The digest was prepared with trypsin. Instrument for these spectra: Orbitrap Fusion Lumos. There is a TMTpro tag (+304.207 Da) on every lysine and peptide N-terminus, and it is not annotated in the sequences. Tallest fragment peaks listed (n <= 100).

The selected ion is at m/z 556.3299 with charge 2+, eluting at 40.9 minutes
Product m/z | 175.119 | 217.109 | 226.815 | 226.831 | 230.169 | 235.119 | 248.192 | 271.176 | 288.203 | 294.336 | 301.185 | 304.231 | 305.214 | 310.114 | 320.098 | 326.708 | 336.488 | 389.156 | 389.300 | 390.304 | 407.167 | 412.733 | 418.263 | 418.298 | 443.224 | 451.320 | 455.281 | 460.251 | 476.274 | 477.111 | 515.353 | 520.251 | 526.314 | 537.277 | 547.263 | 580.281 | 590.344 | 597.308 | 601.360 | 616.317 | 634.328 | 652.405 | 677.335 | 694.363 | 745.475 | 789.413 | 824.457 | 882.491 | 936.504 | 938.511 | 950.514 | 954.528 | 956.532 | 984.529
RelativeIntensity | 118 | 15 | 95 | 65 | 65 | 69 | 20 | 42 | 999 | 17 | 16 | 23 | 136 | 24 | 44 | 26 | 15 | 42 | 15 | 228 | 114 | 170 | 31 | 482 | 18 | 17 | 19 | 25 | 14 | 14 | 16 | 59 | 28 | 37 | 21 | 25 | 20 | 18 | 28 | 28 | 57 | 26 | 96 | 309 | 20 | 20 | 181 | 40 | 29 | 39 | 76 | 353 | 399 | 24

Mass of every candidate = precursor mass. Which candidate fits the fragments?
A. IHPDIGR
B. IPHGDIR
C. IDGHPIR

The answer is B, IPHGDIR. Matched b and y ions by option: 5 for A, 10 for B and 7 for C.

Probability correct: 90%
Explained peaks: 175.119 is y1 | 235.119 is internal-PH | 271.176 is y2-NH3 | 288.203 is y2 | 305.214 is tag ion | 310.114 is internal-HGD | 390.304 is a1 | 407.167 is internal-PHGD | 412.733 is b5^2+ | 418.298 is b1 | 443.224 is y4-NH3 | 460.251 is y4 | 515.353 is b2 | 520.251 is internal-PHGDI | 580.281 is y5-NH3 | 597.308 is y5 | 652.405 is b3 | 677.335 is y6-NH3 | 694.363 is y6 | 824.457 is b5